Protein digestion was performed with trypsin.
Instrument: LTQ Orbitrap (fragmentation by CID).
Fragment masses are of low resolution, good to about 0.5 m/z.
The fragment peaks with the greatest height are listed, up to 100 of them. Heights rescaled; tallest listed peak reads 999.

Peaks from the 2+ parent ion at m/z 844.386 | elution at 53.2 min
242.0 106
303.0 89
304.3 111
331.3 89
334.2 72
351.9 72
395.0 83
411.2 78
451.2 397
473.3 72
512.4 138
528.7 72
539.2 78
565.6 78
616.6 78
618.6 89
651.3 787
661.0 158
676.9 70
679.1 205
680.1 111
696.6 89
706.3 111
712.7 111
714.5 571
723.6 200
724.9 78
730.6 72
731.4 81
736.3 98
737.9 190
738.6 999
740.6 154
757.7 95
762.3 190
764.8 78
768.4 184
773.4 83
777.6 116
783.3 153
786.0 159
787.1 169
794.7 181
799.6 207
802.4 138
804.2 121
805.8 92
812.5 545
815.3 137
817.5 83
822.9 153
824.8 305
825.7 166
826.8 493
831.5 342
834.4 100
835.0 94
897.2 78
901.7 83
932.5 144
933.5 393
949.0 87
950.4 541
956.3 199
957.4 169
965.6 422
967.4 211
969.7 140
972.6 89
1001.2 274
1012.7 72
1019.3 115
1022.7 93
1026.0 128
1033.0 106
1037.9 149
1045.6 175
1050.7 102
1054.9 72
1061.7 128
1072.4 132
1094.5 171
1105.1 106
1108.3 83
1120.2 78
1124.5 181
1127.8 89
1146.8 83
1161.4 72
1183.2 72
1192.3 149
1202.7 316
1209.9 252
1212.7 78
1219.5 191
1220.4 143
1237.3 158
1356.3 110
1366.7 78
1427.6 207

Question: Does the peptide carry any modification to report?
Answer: Yes. What should be reported: oxidation on M4 and oxidation on M12.

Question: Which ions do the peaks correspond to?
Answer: y2 or a3 at 304.3; y3 at 451.2; y5 at 651.3; y12^2 at 714.5; y6 at 738.6; y7-NH3 at 834.4; b8-H2O at 932.5; b8-NH3 at 933.5; b8 at 950.4; y8 at 965.6; y9 at 1094.5; b10 at 1124.5; b11-H2O at 1219.5; b11-H2O M+1 at 1220.4; b12-H2O at 1366.7; y12 at 1427.6

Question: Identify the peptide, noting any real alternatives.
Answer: IFAM(ox)DENLSSIM(ox)ER
Probability correct: 99%

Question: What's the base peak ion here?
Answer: The m/z 738.6 peak is y6, meaning the last 6 residues (SSIMER), charge 1+.

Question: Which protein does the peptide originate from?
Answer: Ubiquitin carboxyl-terminal hydrolase 15 (USP15, Q9Y4E8), residues 533 to 546.

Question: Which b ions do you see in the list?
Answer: b8 and b10.

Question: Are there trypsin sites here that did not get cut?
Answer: No, none.